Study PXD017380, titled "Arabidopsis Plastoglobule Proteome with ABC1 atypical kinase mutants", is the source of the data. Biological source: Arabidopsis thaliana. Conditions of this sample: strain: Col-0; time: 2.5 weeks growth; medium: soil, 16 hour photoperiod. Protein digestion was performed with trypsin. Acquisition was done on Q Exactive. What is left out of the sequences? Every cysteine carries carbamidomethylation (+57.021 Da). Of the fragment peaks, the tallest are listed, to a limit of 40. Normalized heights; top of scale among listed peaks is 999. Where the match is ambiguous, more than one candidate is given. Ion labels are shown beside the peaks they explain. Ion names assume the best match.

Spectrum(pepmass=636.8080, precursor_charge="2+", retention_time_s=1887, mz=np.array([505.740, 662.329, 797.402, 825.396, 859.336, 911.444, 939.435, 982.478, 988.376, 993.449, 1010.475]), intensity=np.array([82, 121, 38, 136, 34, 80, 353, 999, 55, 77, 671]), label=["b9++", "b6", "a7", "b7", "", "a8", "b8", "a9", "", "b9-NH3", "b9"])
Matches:
1. YRPSSAYNAPF - 0.90
Chemical formula: C59H81N15O17; Calculated monoisotopic mass: 1271.5935 Da; Mass error: +6.3 ppm; Explained intensity: 97%; Observed mass: 1271.601 Da; Termini: one end was not made by the enzyme